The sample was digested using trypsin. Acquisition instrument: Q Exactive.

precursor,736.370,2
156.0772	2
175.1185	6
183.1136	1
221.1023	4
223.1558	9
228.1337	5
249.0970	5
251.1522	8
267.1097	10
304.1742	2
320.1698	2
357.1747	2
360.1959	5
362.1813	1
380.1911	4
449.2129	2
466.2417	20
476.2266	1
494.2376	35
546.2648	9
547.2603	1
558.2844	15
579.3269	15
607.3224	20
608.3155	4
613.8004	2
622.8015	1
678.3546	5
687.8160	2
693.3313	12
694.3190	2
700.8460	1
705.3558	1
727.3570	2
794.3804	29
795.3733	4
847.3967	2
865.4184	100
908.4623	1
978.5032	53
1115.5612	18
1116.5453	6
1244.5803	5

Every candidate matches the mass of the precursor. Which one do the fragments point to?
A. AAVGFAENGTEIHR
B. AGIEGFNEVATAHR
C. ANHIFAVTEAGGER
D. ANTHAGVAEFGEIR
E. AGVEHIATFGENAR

Choice E, AGVEHIATFGENAR. Matched b and y ion counts: 2 for A, 2 for B, 2 for C, 2 for D and 18 for E.

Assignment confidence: 99%
Peak labels: 865.4184 is y8 | 978.5032 is y9 | 494.2376 is b5 | 794.3804 is y7 | 607.3224 is b6 | 466.2417 is a5 | 1115.5612 is y10 | 558.2844 is y10 2+ | 579.3269 is a6 | 693.3313 is y6 | 267.1097 is internal-EH | 546.2648 is y5 | 223.1558 is internal-HI-CO | 251.1522 is internal-HI | 175.1185 is y1 | 228.1337 is b3 | 1244.5803 is y11 | 249.0970 is internal-EH-H2O | 360.1959 is y3 | 678.3546 is b7 | 380.1911 is internal-EHI | 613.8004 is b12 2+ | 727.3570 is parent-H2O 2+ | 847.3967 is y8-H2O | 357.1747 is b4 | 622.8015 is y11 2+ | 362.1813 is internal-EHI-H2O | 908.4623 is b9-H2O | 700.8460 is y13 2+ | 476.2266 is b5-H2O